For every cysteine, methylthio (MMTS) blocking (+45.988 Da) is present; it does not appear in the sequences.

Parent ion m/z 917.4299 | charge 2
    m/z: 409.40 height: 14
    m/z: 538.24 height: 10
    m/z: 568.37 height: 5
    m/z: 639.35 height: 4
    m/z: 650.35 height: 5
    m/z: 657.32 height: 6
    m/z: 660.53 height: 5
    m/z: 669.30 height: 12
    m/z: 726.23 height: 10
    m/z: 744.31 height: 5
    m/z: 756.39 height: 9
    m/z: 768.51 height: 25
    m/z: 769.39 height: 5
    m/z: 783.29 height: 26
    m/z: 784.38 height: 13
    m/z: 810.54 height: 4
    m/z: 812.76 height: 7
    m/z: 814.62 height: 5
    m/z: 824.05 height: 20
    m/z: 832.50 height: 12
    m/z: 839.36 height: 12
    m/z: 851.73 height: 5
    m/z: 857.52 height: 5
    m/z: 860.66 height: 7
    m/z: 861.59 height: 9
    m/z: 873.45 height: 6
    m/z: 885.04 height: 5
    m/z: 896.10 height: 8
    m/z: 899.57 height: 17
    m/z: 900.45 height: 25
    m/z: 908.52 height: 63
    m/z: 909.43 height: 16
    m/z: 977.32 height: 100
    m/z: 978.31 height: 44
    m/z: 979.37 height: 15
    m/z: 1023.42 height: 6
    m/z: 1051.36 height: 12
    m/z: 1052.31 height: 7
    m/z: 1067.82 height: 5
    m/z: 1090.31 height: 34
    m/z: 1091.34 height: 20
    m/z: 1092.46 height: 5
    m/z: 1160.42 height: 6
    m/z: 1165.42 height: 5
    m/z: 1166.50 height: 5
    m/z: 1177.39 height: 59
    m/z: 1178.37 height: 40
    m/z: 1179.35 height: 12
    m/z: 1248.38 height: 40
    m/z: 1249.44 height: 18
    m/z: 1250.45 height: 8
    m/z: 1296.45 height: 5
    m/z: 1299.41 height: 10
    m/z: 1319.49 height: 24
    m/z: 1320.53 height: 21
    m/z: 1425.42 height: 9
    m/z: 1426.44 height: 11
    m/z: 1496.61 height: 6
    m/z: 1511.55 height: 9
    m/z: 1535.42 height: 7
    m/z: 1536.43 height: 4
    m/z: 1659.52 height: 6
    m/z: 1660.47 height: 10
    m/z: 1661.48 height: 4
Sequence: LGQSEAASLGHNMEAYR
Estimated probability: 0.99
PTMs: none
Calculated mass: 1832.8475 Da
Cleavages seen: 13 of 16
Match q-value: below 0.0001
From protein: transketolase (BEMITA_LOCUS270, A0A9N9ZYM0)
Measured neutral mass: 1832.845 Da
Identified fragments:
    m/z: 409.40 height: 14 ion: y3
    m/z: 538.24 height: 10 ion: y4
    m/z: 568.37 height: 5 ion: unknown
    m/z: 639.35 height: 4 ion: b7-H2O
    m/z: 650.35 height: 5 ion: unknown
    m/z: 657.32 height: 6 ion: b7
    m/z: 660.53 height: 5 ion: y12++
    m/z: 669.30 height: 12 ion: y5
    m/z: 726.23 height: 10 ion: b8-H2O
    m/z: 744.31 height: 5 ion: b8
    m/z: 756.39 height: 9 ion: unknown
    m/z: 768.51 height: 25 ion: y14++
    m/z: 769.39 height: 5 ion: unknown
    m/z: 783.29 height: 26 ion: y6
    m/z: 784.38 height: 13 ion: y6 isotope
    m/z: 810.54 height: 4 ion: unknown
    m/z: 812.76 height: 7 ion: unknown
    m/z: 814.62 height: 5 ion: unknown
    m/z: 824.05 height: 20 ion: unknown
    m/z: 832.50 height: 12 ion: y15++
    m/z: 839.36 height: 12 ion: b9-H2O
    m/z: 851.73 height: 5 ion: y16-H2O++
    m/z: 857.52 height: 5 ion: b9
    m/z: 860.66 height: 7 ion: unknown
    m/z: 861.59 height: 9 ion: unknown
    m/z: 873.45 height: 6 ion: unknown
    m/z: 885.04 height: 5 ion: unknown
    m/z: 896.10 height: 8 ion: unknown
    m/z: 899.57 height: 17 ion: unknown
    m/z: 900.45 height: 25 ion: unknown
    m/z: 908.52 height: 63 ion: prec-H2O++
    m/z: 909.43 height: 16 ion: unknown
    m/z: 977.32 height: 100 ion: y8
    m/z: 978.31 height: 44 ion: y8 isotope
    m/z: 979.37 height: 15 ion: unknown
    m/z: 1023.42 height: 6 ion: a11
    m/z: 1051.36 height: 12 ion: b11
    m/z: 1052.31 height: 7 ion: b11 isotope
    m/z: 1067.82 height: 5 ion: unknown
    m/z: 1090.31 height: 34 ion: y9
    m/z: 1091.34 height: 20 ion: y9 isotope
    m/z: 1092.46 height: 5 ion: unknown
    m/z: 1160.42 height: 6 ion: y10-NH3
    m/z: 1165.42 height: 5 ion: b12
    m/z: 1166.50 height: 5 ion: unknown
    m/z: 1177.39 height: 59 ion: y10
    m/z: 1178.37 height: 40 ion: y10 isotope
    m/z: 1179.35 height: 12 ion: unknown
    m/z: 1248.38 height: 40 ion: y11
    m/z: 1249.44 height: 18 ion: y11 isotope
    m/z: 1250.45 height: 8 ion: unknown
    m/z: 1296.45 height: 5 ion: b13
    m/z: 1299.41 height: 10 ion: unknown
    m/z: 1319.49 height: 24 ion: y12
    m/z: 1320.53 height: 21 ion: y12 isotope
    m/z: 1425.42 height: 9 ion: b14
    m/z: 1426.44 height: 11 ion: unknown
    m/z: 1496.61 height: 6 ion: b15
    m/z: 1511.55 height: 9 ion: unknown
    m/z: 1535.42 height: 7 ion: y14
    m/z: 1536.43 height: 4 ion: y14 isotope
    m/z: 1659.52 height: 6 ion: b16
    m/z: 1660.47 height: 10 ion: unknown
    m/z: 1661.48 height: 4 ion: unknown

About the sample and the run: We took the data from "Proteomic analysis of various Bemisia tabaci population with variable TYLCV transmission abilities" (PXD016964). Biological source: Bemisia tabaci. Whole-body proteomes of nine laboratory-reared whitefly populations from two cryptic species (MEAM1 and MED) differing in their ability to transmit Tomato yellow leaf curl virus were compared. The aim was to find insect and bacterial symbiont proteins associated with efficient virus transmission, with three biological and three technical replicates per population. The sample: material: whole adult insects; medium: cotton seedlings. The peptides come from proteins digested with trypsin. Note that the instrument was LTQ Orbitrap Velos. Fragment tolerance: 0.5 m/z.